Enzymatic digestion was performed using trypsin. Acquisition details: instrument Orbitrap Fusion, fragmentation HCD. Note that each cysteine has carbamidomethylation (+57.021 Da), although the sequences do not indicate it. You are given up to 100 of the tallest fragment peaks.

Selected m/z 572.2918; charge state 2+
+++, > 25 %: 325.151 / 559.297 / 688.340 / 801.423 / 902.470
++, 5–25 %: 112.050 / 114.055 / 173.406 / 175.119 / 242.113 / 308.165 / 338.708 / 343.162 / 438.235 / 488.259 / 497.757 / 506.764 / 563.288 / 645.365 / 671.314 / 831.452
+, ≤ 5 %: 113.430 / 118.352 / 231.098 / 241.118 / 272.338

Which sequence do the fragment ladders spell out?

In neutral form, the 2+ precursor at m/z 572.2918 has a mass of 1142.569 Da.

y series, read from the C-terminus, beginning at water plus a proton (19.018):
y1 175.119: +156.101 = R
y? 488.259: +313.140 = an unresolved gap
y? 559.297: +71.038 = A
y? 688.340: +129.043 = E
y? 801.423: +113.083 = L/I
y? 902.470: +101.047 = T
Beyond the last y ion, up to the whole peptide (MH+): 241.11 = an unresolved gap

b series | from N-terminus | start H+ (1.007):
b1 114.055: +113.048 = A with the terminal +42.01
b2 242.113: +128.058 = Q
b3 343.162: +101.049 = T

Together the steps give (+42.01)-AQTLEA[313.140 Da]R, with each open stretch written as its mass. Each L may be isoleucine.

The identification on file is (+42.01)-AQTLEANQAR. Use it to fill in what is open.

Gap 313.140 -> NQA (313.139)
Its calculated mass is 1142.568 Da, and the precursor gives 1142.569.

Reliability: confident, 99%
Peak assignments:
- y6, 688.34
- y8, 902.47
- y5, 559.30
- b3-H2O, 325.15
- y7, 801.42
- b2, 242.11
- b3, 343.16
- b4-H2O, 438.24
- parent-H2O++, 563.29
- y4, 488.26
- y9-H2O++, 506.76
- y6-NH3, 671.31
- b1, 114.06
- y1, 175.12